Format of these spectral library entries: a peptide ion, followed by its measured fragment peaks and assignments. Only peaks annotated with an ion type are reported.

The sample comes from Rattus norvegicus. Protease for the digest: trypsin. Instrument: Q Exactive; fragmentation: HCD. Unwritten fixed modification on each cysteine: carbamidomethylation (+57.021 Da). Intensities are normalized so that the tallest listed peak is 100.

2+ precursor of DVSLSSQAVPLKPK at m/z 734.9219
* 187.108 59% = a2
* 215.103 38% = b2
* 244.165 66% = y2
* 284.124 49% = b3-H2O
* 302.133 44% = b3
* 339.238 54% = internal PLK
* 582.395 100% = y5
* 681.458 22% = y6
* 967.597 33% = y9
* 1054.620 57% = y10
Confidence in the match: very high

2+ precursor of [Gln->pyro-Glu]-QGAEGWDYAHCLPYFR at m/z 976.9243
* 159.092 24% = Imm-W
* 175.119 28% = y1
* 201.088 10% = internal AE
* 212.103 11% = a3
* 240.098 16% = b3
* 258.109 18% = internal GAE
* 322.188 11% = y2
* 369.138 19% = b4
* 426.161 40% = b5
* 485.250 9% = y3
* 488.178 9% = internal EGWD
* 565.278 9% = y4-NH3
* 582.303 100% = y4
* 612.237 21% = b6
* 695.386 34% = y5
* 709.258 9% = b7-H2O
* 727.267 29% = b7
* 792.855 11% = y12^2
* 855.417 66% = y6
* 890.333 9% = b8
* 992.477 77% = y7
* 1063.515 45% = y8
* 1098.424 21% = b10
* 1226.580 32% = y9
* 1258.454 20% = b11
* 1341.598 41% = y10
* 1371.535 19% = b12
* 1527.679 8% = y11
Confidence in the match: very high

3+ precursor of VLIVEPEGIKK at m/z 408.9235
* 147.113 22% = y1
* 185.165 100% = a2
* 213.160 30% = b2
* 342.202 12% = internal IVE
* 671.409 20% = y6
* 782.440 6% = y7-H2O
* 800.454 9% = y7
* 899.513 8% = y8
Confidence in the match: very high